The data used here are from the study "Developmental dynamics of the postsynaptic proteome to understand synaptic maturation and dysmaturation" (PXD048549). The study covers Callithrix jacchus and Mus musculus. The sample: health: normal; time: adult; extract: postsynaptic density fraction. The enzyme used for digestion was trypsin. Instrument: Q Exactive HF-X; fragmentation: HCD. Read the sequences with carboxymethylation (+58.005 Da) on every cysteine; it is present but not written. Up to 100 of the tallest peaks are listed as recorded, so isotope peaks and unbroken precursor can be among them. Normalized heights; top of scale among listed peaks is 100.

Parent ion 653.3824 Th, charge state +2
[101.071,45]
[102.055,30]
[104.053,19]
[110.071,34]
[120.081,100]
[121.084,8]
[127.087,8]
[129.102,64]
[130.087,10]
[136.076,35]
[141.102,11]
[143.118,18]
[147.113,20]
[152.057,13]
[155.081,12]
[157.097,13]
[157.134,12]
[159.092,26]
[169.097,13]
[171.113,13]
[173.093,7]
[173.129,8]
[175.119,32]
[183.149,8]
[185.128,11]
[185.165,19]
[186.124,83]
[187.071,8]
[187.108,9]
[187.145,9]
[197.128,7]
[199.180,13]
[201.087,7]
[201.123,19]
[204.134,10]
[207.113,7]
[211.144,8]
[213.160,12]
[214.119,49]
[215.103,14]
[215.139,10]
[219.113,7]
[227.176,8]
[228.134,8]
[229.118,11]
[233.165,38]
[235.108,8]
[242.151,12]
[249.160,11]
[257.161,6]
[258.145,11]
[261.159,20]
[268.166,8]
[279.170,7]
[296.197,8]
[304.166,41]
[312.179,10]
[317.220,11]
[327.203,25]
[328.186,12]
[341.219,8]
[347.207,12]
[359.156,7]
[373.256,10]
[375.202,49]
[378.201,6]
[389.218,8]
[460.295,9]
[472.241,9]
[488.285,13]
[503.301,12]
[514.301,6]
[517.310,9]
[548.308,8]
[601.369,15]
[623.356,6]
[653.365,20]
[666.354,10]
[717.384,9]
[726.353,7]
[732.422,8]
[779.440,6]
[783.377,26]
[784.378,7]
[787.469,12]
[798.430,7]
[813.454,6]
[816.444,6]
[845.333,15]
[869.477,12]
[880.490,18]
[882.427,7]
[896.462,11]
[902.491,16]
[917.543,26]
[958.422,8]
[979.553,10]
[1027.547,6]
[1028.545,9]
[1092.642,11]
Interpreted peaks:
* 129.102 = y1-H2O
* 130.087 = y1-NH3
* 136.076 = imm. Y
* 147.113 = y1
* 159.092 = imm. W
* 186.124 = a2
* 187.108 = y2-NH3
* 204.134 = y2
* 214.119 = b2
* 317.220 = y3
* 327.203 = b3
* 378.201 = TIY internal
* 503.301 = y4
* 666.354 = y5
* 779.440 = y6
* 880.490 = y7
* 979.553 = y8
* 1092.642 = y9
Proposed sequence: NVLVTIYWLGK (confidence 99%)
Mods: none; Chemical formula: C64H100N14O15; Error: +0.8 ppm; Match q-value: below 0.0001; Observed mass: 1304.750 Da; Order taken from the database: N1-V2
Apparently also in the isolation window: VIHDNFGIVEGLM(ox)TTVHAITATQK, 4+, precursor 653.59. Ions: b2 213.160, b6 726.353, y7 732.422, b7 783.377, y8 869.477, b8 896.462